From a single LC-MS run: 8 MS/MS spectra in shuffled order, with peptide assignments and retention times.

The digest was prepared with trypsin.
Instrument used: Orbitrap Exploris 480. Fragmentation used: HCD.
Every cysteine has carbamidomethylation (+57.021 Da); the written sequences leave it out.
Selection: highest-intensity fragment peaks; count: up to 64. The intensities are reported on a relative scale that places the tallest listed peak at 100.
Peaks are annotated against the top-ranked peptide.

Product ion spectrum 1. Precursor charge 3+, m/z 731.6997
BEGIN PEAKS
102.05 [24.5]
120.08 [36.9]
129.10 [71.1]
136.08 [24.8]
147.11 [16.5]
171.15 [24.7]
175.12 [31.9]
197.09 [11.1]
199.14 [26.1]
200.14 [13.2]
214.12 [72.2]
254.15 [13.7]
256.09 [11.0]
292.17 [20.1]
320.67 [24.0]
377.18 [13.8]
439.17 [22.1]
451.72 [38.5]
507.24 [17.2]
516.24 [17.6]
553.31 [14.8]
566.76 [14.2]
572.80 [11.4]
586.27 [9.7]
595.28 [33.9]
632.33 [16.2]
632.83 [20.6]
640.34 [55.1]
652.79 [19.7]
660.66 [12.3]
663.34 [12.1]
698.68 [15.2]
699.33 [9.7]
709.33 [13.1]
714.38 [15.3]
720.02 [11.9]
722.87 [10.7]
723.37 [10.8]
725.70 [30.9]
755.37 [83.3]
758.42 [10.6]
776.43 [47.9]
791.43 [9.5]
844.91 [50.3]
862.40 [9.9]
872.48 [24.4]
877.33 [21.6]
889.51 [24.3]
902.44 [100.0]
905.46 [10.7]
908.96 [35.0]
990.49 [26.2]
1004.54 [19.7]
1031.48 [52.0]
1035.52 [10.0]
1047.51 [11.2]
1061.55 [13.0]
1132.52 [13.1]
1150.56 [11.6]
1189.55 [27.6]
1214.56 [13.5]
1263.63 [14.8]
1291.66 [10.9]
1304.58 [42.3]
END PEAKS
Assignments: 175.12 [y1 +R]; 553.31 [y4 +SYK]; 640.34 [y5 +S]; 320.67 [y5++]; 755.37 [y6 +D]; 902.44 [y7 +F]; 451.72 [y7++]; 1031.48 [y8 +E]; 516.24 [y8++]; 1132.52 [y9 +T]; 566.76 [y9++]; 1189.55 [y10 +G]; 595.28 [y10++]; 1304.58 [y11 +D]; 652.79 [y11++]; 709.33 [y12++ +I]; 844.91 [y15++ +GTL]; 908.96 [y16++ +K]; 990.49 [y17++ +Y]; 660.66 [y17+++]; 1047.51 [y18++ +N]; 698.68 [y18+++]; 214.12 [b2 +VN]; 377.18 [b3 +Y]; 663.34 [b6 +KGT]; 776.43 [b7 +L]; 889.51 [b8 +I]; 1004.54 [b9 +D]; 1061.55 [b10 +G]; 1291.66 [b12 +TE]; 507.24 [y8-H2O++]; 586.27 [y10-H2O++]; 197.09 [b2-NH3]; 758.42 [b7-H2O]; 572.80 [b11-H2O++]; 725.70 [parent-H2O+++]; 292.17 [int. YK]; 102.05 [immonium E]; 120.08 [immonium F]; 136.08 [immonium Y]
Plausible peptides:
  VNYKGTLIDGTEFDSSYKR: almost certain, 99%
tR = 58.3 min

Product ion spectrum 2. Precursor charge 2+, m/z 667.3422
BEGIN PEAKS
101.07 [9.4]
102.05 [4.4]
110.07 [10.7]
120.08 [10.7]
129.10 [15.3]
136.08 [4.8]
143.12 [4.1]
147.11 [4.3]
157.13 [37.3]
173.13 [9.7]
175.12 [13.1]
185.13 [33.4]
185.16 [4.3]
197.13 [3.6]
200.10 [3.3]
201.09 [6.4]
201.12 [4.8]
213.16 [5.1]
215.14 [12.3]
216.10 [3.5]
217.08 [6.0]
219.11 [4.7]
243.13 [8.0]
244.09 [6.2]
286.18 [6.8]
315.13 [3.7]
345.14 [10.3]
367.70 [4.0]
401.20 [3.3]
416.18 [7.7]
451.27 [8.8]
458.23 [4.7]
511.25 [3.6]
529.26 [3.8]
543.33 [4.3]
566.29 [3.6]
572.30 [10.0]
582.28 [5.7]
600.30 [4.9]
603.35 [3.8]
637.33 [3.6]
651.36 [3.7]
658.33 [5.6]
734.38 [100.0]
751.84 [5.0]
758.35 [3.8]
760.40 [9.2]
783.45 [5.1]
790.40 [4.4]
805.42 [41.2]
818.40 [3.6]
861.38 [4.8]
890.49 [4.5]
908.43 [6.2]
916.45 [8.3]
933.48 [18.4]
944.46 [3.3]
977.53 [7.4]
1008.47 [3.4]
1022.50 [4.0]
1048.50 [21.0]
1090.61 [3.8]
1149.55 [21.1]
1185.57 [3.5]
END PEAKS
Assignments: 175.12 [y1 +R]; 451.27 [y3 +YI]; 566.29 [y4 +D]; 637.33 [y5 +A]; 734.38 [y6 +P]; 367.70 [y6++]; 805.42 [y7 +A]; 933.48 [y8 +Q]; 1048.50 [y9 +D]; 1149.55 [y10 +T]; 185.13 [b2 +AL]; 286.18 [b3 +T]; 401.20 [b4 +D]; 529.26 [b5 +Q]; 600.30 [b6 +A]; 916.45 [y8-NH3]; 458.23 [y8-H2O++]; 511.25 [b5-H2O]; 157.13 [a2]; 658.33 [parent-H2O++]; 197.13 [int. LT-H2O]; 200.10 [int. QA]; 215.14 [int. LT]; 216.10 [int. DQ-CO]; 217.08 [int. TD]; 244.09 [int. DQ]; 315.13 [int. DQA]; 345.14 [int. TDQ]; 416.18 [int. TDQA]; 101.07 [immonium Q]; 136.08 [immonium Y]
Plausible peptides:
  ALTDQAPADYIR: almost certain, 99%
tR = 62.0 min

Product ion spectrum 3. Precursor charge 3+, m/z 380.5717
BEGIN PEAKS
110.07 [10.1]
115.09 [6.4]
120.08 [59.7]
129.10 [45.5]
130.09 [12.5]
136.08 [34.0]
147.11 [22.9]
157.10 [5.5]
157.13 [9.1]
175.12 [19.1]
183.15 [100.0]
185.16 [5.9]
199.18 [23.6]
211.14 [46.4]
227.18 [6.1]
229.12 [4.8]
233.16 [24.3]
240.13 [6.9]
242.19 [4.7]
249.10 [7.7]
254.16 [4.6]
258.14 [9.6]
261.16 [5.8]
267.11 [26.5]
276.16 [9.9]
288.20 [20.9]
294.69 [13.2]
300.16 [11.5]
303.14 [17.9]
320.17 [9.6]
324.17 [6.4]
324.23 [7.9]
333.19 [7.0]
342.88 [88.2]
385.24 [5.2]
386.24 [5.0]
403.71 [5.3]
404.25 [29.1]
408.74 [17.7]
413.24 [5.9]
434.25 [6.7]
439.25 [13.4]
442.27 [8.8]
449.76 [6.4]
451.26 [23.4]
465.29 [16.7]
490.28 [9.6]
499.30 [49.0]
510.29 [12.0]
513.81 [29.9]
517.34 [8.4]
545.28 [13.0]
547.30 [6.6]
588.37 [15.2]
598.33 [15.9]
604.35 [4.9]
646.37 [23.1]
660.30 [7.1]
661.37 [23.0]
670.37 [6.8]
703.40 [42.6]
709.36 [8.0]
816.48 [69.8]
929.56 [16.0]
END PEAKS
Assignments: 147.11 [y1 +K]; 276.16 [y2 +E]; 404.25 [y3 +K]; 588.37 [y5 +AI]; 294.69 [y5++]; 703.40 [y6 +D]; 816.48 [y7 +L]; 408.74 [y7++]; 929.56 [y8 +I]; 465.29 [y8++]; 513.81 [y9++ +P]; 342.88 [y9+++]; 211.14 [b2 +LP]; 324.23 [b3 +I]; 129.10 [y1-H2O]; 130.09 [y1-NH3]; 258.14 [y2-H2O]; 386.24 [y3-H2O]; 183.15 [a2]; 300.16 [int. LDA]; 413.24 [int. ILDA]; 439.25 [int. PILD]; 510.29 [int. PILDA]
Plausible peptides:
  LPILDAIKEK: almost certain, 99%
tR = 66.3 min

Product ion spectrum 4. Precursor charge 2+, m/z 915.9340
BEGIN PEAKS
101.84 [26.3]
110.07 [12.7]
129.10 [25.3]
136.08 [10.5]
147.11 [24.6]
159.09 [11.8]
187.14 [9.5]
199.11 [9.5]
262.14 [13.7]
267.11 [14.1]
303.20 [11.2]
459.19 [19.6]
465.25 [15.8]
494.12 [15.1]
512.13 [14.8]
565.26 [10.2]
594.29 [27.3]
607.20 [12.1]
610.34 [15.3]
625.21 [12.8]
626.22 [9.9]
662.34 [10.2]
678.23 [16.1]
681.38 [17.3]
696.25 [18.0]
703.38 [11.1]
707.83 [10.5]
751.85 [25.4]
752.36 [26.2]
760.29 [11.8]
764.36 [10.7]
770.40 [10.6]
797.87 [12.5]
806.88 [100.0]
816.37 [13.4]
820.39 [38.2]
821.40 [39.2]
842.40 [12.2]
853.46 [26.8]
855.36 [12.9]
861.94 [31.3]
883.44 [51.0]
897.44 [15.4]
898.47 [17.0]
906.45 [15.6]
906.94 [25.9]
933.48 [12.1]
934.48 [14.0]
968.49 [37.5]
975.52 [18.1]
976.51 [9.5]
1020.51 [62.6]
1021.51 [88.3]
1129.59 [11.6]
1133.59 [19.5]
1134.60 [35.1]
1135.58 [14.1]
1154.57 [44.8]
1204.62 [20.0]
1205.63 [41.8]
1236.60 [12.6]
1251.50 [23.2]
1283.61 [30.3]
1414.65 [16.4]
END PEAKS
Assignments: 610.34 [y6]; 681.38 [y7 +A]; 853.46 [y9 +TA]; 968.49 [y10 +D]; 1154.57 [y11 +W]; 1283.61 [y12 +E]; 1414.65 [y13 +M]; 707.83 [y13++]; 806.88 [y15++ +PT]; 842.40 [y16++ +A]; 797.87 [y15-H2O++]; 459.19 [int. PTME]; 110.07 [immonium H]; 159.09 [immonium W]
Plausible peptides:
  FAPTMEWDTAAGHAVAR: almost certain, 99%
tR = 65.5 min

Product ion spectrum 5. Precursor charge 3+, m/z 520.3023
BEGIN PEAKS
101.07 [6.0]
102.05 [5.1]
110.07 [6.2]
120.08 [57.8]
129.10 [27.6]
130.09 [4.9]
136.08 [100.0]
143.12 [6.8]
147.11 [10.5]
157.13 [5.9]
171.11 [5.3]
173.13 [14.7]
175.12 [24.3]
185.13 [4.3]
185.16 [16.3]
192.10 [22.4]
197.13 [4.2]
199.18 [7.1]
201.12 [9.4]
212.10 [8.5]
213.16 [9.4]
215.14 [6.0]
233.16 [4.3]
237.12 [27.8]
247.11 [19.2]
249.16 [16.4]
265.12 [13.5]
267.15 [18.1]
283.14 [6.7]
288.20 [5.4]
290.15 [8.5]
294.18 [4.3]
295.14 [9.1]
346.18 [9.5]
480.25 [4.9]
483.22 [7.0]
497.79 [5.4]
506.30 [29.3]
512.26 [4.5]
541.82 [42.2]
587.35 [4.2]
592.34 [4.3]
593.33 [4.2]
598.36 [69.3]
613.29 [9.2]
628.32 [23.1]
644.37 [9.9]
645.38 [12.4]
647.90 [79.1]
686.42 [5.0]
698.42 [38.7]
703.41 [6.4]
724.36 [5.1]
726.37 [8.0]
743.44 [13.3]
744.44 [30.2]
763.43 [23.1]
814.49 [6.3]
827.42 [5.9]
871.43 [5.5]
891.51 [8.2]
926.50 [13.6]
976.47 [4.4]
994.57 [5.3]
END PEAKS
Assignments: 175.12 [y1 +R]; 290.15 [y2 +D]; 506.30 [y8++]; 541.82 [y9++ +A]; 598.36 [y10++ +L]; 647.90 [y11++ +V]; 698.42 [y12++ +T]; 265.12 [b2 +YT]; 994.57 [y8-NH3]; 497.79 [y8-NH3++]; 247.11 [b2-H2O]; 346.18 [b3-H2O]; 237.12 [a2]; 157.13 [int. LA-CO]; 173.13 [int. TV-CO]; 185.13 [int. LA]; 185.16 [int. VL-CO]; 201.12 [int. TV]; 213.16 [int. VL]; 102.05 [immonium E]; 136.08 [immonium Y]
Plausible peptides:
  YTVLAPILLREDR: almost certain, 99%
tR = 79.9 min

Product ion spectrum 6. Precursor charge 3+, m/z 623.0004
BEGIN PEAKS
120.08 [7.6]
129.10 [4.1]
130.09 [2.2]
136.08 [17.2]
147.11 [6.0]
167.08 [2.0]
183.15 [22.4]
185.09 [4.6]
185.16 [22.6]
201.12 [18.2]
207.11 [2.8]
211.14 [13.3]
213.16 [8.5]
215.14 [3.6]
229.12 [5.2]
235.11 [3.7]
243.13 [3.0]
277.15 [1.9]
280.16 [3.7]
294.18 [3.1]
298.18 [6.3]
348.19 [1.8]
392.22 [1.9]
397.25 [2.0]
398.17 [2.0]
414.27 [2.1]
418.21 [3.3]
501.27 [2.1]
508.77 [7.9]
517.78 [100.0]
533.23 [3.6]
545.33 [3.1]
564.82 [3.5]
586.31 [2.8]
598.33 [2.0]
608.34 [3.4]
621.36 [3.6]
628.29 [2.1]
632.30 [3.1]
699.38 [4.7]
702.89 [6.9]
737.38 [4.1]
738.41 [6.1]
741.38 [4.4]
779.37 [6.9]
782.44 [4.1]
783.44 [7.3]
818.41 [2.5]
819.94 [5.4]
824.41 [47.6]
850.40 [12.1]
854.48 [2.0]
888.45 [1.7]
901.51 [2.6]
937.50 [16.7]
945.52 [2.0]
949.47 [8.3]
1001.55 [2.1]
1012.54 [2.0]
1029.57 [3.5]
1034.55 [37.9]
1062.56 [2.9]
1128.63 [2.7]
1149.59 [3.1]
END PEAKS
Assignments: 147.11 [y1 +K]; 545.33 [y5]; 901.51 [y8 +NNK]; 1029.57 [y9 +Q]; 1128.63 [y10 +V]; 564.82 [y10++]; 621.36 [y11++ +L]; 702.89 [y12++ +Y]; 738.41 [y13++ +A]; 819.94 [y14++ +Y]; 229.12 [b2 +DL]; 129.10 [y1-H2O]; 130.09 [y1-NH3]; 1012.54 [y9-NH3]; 949.47 [b8-NH3]; 201.12 [a2]; 136.08 [immonium Y]
Plausible peptides:
  DLYAYLVQNNKPTSLK: almost certain, 99%
Probable co-eluting peptide: LVPLSESNIFK (2+, m/z 623.86): 213.16 [b2]; 294.18 [y2]; 608.34 [y5]; 737.38 [y6]; 824.41 [y7]; 937.50 [y8]; 1034.55 [y9]
tR = 77.2 min

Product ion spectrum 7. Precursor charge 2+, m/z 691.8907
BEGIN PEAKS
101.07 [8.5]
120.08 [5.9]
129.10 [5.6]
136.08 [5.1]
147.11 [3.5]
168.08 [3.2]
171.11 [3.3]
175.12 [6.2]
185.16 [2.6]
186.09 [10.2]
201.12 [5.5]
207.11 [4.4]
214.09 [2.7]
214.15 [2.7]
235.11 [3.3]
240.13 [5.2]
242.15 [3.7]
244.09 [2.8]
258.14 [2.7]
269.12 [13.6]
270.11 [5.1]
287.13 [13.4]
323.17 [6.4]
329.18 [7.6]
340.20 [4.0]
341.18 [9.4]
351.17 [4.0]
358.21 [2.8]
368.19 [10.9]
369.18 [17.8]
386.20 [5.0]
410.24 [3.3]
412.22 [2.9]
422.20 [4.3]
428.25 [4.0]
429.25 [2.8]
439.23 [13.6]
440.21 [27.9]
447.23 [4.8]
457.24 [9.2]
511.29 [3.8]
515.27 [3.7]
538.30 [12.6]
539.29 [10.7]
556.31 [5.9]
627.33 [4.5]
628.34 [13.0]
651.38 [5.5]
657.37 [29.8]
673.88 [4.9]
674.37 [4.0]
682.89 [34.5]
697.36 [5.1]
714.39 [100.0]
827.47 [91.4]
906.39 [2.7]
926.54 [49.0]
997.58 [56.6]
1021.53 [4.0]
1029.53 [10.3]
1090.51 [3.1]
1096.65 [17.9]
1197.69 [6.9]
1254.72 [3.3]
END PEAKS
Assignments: 175.12 [y1 +R]; 447.23 [y4 +GNT]; 657.37 [y6 +PL]; 714.39 [y7 +G]; 827.47 [y8 +I]; 926.54 [y9 +V]; 997.58 [y10 +A]; 1096.65 [y11 +V]; 1197.69 [y12 +T]; 1254.72 [y13 +G]; 186.09 [b2 +QG]; 287.13 [b3 +T]; 386.20 [b4 +V]; 457.24 [b5 +A]; 556.31 [b6 +V]; 697.36 [y7-NH3]; 168.08 [b2-H2O]; 269.12 [b3-H2O]; 270.11 [b3-NH3]; 368.19 [b4-H2O]; 369.18 [b4-NH3]; 439.23 [b5-H2O]; 440.21 [b5-NH3]; 538.30 [b6-H2O]; 539.29 [b6-NH3]; 651.38 [b7-H2O]; 101.07 [a1]; 429.25 [a5]; 682.89 [parent-H2O++]; 171.11 [int. VA]; 201.12 [int. TV]; 240.13 [int. GTV-H2O]; 258.14 [int. GTV]; 329.18 [int. GTVA]
Plausible peptides:
  QGTVAVIGPLGNTR: almost certain, 99%
tR = 64.3 min

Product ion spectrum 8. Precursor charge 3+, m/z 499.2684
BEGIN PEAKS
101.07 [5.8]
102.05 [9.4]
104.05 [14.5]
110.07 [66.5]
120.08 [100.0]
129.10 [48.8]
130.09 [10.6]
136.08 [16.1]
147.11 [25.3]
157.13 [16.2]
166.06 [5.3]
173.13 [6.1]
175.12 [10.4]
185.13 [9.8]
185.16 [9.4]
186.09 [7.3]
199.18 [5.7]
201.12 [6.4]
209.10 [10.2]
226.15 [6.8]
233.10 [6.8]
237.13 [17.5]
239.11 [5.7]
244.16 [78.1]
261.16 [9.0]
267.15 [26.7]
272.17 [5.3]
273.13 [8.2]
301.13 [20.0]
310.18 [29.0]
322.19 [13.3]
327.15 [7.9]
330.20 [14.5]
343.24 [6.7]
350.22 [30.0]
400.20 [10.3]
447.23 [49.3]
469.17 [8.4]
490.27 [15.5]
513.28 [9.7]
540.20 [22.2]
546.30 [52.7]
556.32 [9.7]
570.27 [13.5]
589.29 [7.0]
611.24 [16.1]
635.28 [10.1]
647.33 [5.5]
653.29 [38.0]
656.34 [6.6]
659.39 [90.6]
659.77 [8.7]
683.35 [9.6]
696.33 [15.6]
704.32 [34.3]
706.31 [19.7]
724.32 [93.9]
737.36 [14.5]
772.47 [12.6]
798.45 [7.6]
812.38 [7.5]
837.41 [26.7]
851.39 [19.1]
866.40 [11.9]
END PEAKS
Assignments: 147.11 [y1 +K]; 310.18 [y2 +Y]; 447.23 [y3 +H]; 546.30 [y4 +V]; 659.39 [y5 +L]; 330.20 [y5++]; 772.47 [y6 +I]; 656.34 [y11++]; 185.13 [b2 +IA]; 322.19 [b3 +H]; 653.29 [b6 +TDD]; 327.15 [b6++]; 724.32 [b7 +A]; 837.41 [b8 +I]; 129.10 [y1-H2O]; 130.09 [y1-NH3]; 647.33 [y11-H2O++]; 635.28 [b6-H2O]; 706.31 [b7-H2O]; 157.13 [a2]; 696.33 [a7]; 209.10 [int. AH]; 237.13 [int. VH]; 239.11 [int. HT]; 273.13 [int. HY-CO]; 301.13 [int. HY]; 350.22 [int. LVH]; 400.20 [int. VHY]; 469.17 [int. HTDD]; 513.28 [int. LVHY]; 110.07 [immonium H]; 136.08 [immonium Y]
Plausible peptides:
  IAHTDDAILVHYK: almost certain, 99%
tR = 48.4 min